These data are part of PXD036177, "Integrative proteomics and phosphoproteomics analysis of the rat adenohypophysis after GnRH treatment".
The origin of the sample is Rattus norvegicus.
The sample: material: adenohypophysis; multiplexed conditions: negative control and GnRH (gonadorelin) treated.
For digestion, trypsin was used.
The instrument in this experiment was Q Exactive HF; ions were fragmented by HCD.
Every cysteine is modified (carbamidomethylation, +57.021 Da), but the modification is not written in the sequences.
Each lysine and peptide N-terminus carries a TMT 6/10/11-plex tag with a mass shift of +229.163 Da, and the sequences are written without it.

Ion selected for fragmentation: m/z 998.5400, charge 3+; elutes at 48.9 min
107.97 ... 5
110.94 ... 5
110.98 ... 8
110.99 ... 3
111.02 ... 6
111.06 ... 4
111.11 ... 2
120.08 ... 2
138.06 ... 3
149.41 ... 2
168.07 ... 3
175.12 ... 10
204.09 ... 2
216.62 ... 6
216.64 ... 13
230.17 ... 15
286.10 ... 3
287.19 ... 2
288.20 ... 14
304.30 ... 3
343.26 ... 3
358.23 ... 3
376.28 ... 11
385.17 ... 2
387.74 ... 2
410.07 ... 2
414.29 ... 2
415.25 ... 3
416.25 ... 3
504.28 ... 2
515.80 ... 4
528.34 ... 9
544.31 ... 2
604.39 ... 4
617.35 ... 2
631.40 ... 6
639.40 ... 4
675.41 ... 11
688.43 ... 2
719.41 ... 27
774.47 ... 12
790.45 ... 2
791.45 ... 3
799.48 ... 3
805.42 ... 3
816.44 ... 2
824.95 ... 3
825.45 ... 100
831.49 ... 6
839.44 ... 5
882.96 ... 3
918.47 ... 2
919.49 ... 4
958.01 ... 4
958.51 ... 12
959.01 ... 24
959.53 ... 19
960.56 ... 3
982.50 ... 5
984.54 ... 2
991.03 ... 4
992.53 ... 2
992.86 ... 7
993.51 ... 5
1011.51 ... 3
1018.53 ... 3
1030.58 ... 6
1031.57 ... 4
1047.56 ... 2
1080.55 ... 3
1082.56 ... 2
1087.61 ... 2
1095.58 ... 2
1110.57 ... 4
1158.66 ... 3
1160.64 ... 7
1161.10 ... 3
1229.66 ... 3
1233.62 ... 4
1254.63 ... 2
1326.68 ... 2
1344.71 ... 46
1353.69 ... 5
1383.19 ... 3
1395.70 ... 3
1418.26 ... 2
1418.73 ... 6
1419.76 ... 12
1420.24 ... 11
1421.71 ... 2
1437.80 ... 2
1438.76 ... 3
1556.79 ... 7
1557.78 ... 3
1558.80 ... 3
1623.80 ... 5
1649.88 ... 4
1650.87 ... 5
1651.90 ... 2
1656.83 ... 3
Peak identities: 825.45: y12²⁺; 1344.71: b13; 719.41: y10²⁺; 230.17: cleaved tag; 288.20: y2; 774.47: b6; 675.41: b5; 175.12: y1; 528.34: b4; 992.86: prec-NH3³⁺; 1556.79: b15; 831.49: b7; 1030.58: b9; 1650.87: y12+i; 1353.69: b23²⁺; 982.50: y16²⁺; 1649.88: y12; 1233.62: y21²⁺; 1110.57: y19²⁺; 358.23: b2; 1229.66: b12; 415.25: b3; 1080.55: y9; 1158.66: b11; 882.96: y13²⁺; 805.42: y7; 992.53: prec-H2O³⁺; 617.35: y5; 1437.80: y10; 918.47: y14²⁺; 1087.61: b10; 816.44: y12-H2O²⁺; 287.19: b1; 504.28: y4; 1326.68: b13-H2O; 120.08: F immonium
Match: GAGLFVGQAGAADPDKFQGMISELR
Confidence: confident
Modified residues: only the fixed ones; Chemical formula: C127[13C]8H215N33[15N]2O39S; Error: +4.5 ppm; Cleavages seen: 19 of 24; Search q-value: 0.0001; Source protein: Collagen alpha-1(XVIII) chain (Col18a1, A0A8I6GLR1); Residues: 657-681; Measured neutral mass: 2992.598 Da